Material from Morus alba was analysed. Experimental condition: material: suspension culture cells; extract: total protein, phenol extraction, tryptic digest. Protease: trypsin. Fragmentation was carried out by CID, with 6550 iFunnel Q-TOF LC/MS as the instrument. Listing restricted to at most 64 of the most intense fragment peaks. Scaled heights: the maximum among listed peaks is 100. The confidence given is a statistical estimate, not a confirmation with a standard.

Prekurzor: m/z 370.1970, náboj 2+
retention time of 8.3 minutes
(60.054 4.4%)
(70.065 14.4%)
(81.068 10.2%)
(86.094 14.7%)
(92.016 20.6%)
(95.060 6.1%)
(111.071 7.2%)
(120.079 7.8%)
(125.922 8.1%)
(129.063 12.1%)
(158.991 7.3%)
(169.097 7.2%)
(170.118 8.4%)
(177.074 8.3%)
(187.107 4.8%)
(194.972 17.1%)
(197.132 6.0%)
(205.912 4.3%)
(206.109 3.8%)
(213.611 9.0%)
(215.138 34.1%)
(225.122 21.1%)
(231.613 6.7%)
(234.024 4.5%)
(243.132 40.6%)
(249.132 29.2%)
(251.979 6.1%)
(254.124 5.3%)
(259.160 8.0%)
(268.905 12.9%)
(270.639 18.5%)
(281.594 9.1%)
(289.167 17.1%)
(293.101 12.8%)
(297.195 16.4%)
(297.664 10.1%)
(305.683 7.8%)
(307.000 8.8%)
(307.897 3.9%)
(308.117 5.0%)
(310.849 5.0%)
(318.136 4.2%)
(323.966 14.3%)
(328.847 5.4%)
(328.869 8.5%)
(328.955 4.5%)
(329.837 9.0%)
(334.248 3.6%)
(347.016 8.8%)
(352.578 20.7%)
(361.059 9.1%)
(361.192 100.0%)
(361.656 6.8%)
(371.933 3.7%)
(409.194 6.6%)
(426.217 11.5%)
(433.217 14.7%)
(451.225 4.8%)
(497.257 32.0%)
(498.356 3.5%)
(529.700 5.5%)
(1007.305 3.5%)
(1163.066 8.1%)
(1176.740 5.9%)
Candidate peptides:
1) ELAHGGR, 0.65
2) another sequence or form, 0.35
Measured neutral mass: 738.379 Da
Peak identities:
(60.054 4.4%) ?
(70.065 14.4%) ?
(81.068 10.2%) ?
(86.094 14.7%) imm L/I
(92.016 20.6%) ?
(95.060 6.1%) ?
(111.071 7.2%) ?
(120.079 7.8%) ?
(125.922 8.1%) ?
(129.063 12.1%) ?
(158.991 7.3%) ?
(169.097 7.2%) ?
(170.118 8.4%) ?
(177.074 8.3%) ?
(187.107 4.8%) ?
(194.972 17.1%) ?
(197.132 6.0%) ?
(205.912 4.3%) ?
(206.109 3.8%) ?
(213.611 9.0%) y4++
(215.138 34.1%) a2
(225.122 21.1%) b2-H2O
(231.613 6.7%) ?
(234.024 4.5%) ?
(243.132 40.6%) b2
(249.132 29.2%) y5++
(251.979 6.1%) ?
(254.124 5.3%) ?
(259.160 8.0%) ?
(268.905 12.9%) ?
(270.639 18.5%) ?
(281.594 9.1%) ?
(289.167 17.1%) y3
(293.101 12.8%) ?
(297.195 16.4%) ?
(297.664 10.1%) ?
(305.683 7.8%) ?
(307.000 8.8%) ?
(307.897 3.9%) ?
(308.117 5.0%) ?
(310.849 5.0%) ?
(318.136 4.2%) ?
(323.966 14.3%) ?
(328.847 5.4%) ?
(328.869 8.5%) ?
(328.955 4.5%) ?
(329.837 9.0%) ?
(334.248 3.6%) ?
(347.016 8.8%) ?
(352.578 20.7%) ?
(361.059 9.1%) ?
(361.192 100.0%) prec-H2O++
(361.656 6.8%) ?
(371.933 3.7%) ?
(409.194 6.6%) y4-NH3
(426.217 11.5%) y4
(433.217 14.7%) b4-H2O
(451.225 4.8%) b4
(497.257 32.0%) y5
(498.356 3.5%) ?
(529.700 5.5%) ?
(1007.305 3.5%) ?
(1163.066 8.1%) ?
(1176.740 5.9%) ?